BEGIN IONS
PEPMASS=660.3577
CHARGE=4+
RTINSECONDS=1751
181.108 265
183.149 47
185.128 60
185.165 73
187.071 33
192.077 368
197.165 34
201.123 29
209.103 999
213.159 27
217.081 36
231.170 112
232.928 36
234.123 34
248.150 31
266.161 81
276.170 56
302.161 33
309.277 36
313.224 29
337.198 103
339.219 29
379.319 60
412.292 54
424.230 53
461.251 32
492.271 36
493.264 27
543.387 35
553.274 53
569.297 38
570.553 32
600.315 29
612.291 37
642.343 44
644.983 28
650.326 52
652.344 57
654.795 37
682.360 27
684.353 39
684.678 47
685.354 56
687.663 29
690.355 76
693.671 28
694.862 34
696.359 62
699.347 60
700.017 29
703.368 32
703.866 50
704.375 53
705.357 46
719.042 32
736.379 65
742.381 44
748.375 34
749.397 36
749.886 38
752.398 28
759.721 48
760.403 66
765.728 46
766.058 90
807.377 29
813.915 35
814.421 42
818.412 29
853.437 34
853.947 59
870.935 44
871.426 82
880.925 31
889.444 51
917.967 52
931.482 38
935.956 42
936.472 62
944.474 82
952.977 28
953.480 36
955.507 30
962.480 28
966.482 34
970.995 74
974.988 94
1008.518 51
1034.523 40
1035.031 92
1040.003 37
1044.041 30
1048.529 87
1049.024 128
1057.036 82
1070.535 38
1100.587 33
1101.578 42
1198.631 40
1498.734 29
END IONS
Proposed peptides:
1. AHKSEVAHRFKDLGEENFKALVL (almost certain, 99%)
PTMs: none
Chemical formula: C119H188N34O34
Calculated mass: 2637.4027 Da
Explained intensity: 45%
Bonds covered: 13 of 22
Protein match: Albumin (ALB, P02768)
Taxon: Homo sapiens
Labelled peaks: a2 181.108; b2 209.103; y2-H2O 213.159; y2 231.170; internal-KAL 313.224; b3 337.198; internal-KALV 412.292; b4 424.230; internal-NFKA 461.251; y5 543.387; b5 553.274; b15 3+ 569.297; b17 3+ 650.326; b6 652.344; b12-H2O 2+ 694.862; b18 3+ 699.347; b12 2+ 703.866; b7-H2O 705.357; b13 2+ 760.403; b20 3+ 765.728; b20 3+ isotope 766.058; b15 2+ 853.437; b16 2+ 917.967; b17-NH3 2+ 966.482; b17 2+ 974.988; b18-NH3 2+ 1040.003; b18 2+ 1048.529; b18 2+ isotope 1049.024; y10-H2O 1101.578

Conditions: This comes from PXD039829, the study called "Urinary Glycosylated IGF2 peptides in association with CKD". Source organism: Homo sapiens. Conditions of this sample: material: urine; method: CE-MS/MS, Orbitrap Velos, positive mode, HCD. Data were acquired on peptides that had not been treated with a protease.